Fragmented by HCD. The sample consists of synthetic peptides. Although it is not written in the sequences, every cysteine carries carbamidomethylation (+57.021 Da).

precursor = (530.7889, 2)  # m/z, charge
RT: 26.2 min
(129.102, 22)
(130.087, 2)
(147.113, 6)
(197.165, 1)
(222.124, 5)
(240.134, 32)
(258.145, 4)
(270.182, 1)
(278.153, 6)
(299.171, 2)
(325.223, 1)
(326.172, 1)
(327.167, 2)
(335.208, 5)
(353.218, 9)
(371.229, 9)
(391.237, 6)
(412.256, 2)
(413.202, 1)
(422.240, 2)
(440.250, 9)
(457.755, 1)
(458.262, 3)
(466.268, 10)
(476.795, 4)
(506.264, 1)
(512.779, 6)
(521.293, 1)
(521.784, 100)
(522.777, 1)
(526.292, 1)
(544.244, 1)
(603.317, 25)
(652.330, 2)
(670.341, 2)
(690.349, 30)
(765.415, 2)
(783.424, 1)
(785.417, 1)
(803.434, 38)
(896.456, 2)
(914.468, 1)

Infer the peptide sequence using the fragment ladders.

The precursor ion (m/z 530.7889, charge 2+) has a neutral mass of 1059.563 Da.

From the C-terminus, the y series, with water plus one proton (19.018) as its origin:
y1 147.113: +128.095 = K
y2 278.153: +131.040 = M
y3 391.237: +113.084 = L/I
y4 506.264: +115.027 = D
y5 603.317: +97.053 = P
y6 690.349: +87.032 = S
y7 803.434: +113.085 = L/I
The whole peptide (MH+) lies 257.14 above the last y ion, matching possibly E + K, or R + T

With a proton (1.007) as the starting point, the b ladder from the N-terminus reads:
b2 258.145: +257.138 = possibly E + K, or R + T
b3 371.229: +113.084 = L/I
b4 458.262: +87.033 = S
b6 670.341: +212.079 = possibly D + P
b7 783.424: +113.083 = L/I
b8 914.468: +131.044 = M
The gap from the last b ion to the whole peptide (MH+, less water) is 128.09, which corresponds to K

These steps get as far as [257.138]LSPDLMK, leaving the gaps open. L stands for leucine or isoleucine, which have the same mass.

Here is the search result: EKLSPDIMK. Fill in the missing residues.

The gap of 257.138 is EK, calculated 257.138.
Its calculated mass is 1059.563 Da, and the precursor gives 1059.563.

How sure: confident
Fragment annotation: y1 (147.113), y2 (278.153), y3 (391.237), y4 (506.264), y5 (603.317), y6 (690.349), y7 (803.434), y8^2 (466.268), b2 (258.145), b3 (371.229), b4 (458.262), b6 (670.341), b7 (783.424), b8 (914.468), y1-H2O (129.102), y1-NH3 (130.087), y7-H2O (785.417), y8-NH3^2 (457.755), b2-H2O (240.134), b3-H2O (353.218), b4-H2O (440.250), b6-H2O (652.330), b7-H2O (765.415), b8-H2O (896.456), prec-H2O^2 (521.784), PDI internal (326.172), LSPD internal (413.202)